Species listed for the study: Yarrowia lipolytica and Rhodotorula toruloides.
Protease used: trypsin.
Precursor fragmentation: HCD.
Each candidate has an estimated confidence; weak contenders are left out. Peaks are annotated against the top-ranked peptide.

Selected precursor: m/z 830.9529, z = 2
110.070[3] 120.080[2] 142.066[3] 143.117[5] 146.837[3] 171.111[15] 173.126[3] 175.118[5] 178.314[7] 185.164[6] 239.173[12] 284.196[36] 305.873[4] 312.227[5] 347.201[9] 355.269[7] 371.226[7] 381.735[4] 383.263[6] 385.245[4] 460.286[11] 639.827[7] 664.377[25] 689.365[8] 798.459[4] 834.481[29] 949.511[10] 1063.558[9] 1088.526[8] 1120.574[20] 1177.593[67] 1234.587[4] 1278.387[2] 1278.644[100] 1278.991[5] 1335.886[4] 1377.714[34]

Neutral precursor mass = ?
Applying (m/z − 1.00728) × 2 yields 1659.891 Da.

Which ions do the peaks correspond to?
1278.64 y13, 1177.59 y12, 284.20 b3, 1377.71 y14, 834.48 y8, 664.38 y6, 1120.57 y11, 171.11 b2, 460.29 y4, 949.51 y9, 1063.56 y10, 347.20 y3, 689.37 y14++, 355.27 a4, 639.83 y13++, 371.23 int. IVTG, 383.26 b4, 143.12 a2, 175.12 y1, 385.25 int. AIVT, 120.08 immonium F

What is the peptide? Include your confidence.
VAIVTGGNDGIGFITAR (0.99)